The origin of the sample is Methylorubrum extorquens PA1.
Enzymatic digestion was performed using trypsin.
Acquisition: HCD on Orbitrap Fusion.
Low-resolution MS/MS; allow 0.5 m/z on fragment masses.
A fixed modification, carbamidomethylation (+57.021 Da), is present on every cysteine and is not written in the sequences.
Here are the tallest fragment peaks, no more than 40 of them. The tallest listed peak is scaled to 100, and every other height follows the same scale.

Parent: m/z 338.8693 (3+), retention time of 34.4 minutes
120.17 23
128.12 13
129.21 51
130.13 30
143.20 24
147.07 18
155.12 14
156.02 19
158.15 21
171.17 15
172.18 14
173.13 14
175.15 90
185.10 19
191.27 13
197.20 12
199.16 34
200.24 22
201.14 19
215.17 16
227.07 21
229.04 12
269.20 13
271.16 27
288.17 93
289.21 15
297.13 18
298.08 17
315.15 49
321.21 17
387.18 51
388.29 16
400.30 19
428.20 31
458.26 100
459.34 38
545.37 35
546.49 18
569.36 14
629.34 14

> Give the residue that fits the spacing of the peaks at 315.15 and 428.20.
They sit 113.05 apart, and that matches leucine or isoleucine (L/I) (residue mass 113.08).

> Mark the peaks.
158.15 b3 2+ or y1-NH3, 175.15 y1, 271.16 y2-NH3, 288.17 y2, 297.13 b3-H2O, 315.15 b3, 387.18 y3, 388.29 y3 13C, 428.20 b4, 458.26 y4, 459.34 y4 13C, 569.36 y5-H2O

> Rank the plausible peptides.
KADIEAVLR (prob. 0.99)

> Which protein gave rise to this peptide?
MxaJ homolog (mxaJ', P71511), residues 256 to 264 (shared; other genes: 3).

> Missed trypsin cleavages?
Total missed: 1 (after K1).

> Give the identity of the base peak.
The ion y4 gives the peak at m/z 458.26; it corresponds to the last 4 residues (AVLR), charge 1+.